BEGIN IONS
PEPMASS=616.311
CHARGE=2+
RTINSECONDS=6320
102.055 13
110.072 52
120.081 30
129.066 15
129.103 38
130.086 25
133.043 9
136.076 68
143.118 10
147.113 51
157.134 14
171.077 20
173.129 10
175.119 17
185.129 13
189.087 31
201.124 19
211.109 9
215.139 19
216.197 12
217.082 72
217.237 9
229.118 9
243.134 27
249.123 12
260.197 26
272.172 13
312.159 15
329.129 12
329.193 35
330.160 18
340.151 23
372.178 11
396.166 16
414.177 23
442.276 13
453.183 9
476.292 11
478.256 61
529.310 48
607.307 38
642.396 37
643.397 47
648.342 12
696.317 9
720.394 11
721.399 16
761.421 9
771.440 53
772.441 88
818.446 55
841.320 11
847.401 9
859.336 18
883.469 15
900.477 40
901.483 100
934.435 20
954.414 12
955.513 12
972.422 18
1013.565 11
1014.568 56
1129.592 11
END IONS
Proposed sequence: EFHGLGDCIIK
Assignment confidence: 0.99
Alternative assignments: none in contention
Elemental formula: C55H86N14O16S
Bonds covered: 8 of 10
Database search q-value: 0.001
Protein: ADP/ATP translocase 1 (SLC25A4, P12235)
Location: 153-163
Precursor neutral mass: 1230.607 Da
What each peak is: y(9)^2+ 478.256, y(8) 818.446, immonium H 110.072, y(1) 147.113, y(1)-H2O 129.103, prec-H2O^2+ 607.307, immonium F 120.081, y(2) 260.197, y(1)-NH3 130.086, b(3) 414.177, b(8) 859.336, b(9) 972.422, b(3)-H2O 396.166, a(1) 102.055, y(9) 955.513, y(6) 648.342, a(2) 249.123, b(9)-H2O 954.414, b(8)-H2O 841.320, y(4) 476.292, b(4)-H2O 453.183, y(7) 761.421

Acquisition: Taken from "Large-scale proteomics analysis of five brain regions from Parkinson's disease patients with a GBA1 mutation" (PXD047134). The sample derives from Homo sapiens. Recorded for this sample: material: brain tissue; clinical group: idiopathic Parkinson's disease. Proteins were subjected to digestion with trypsin. For these measurements the instrument was Q Exactive HF and fragmentation was done by HCD.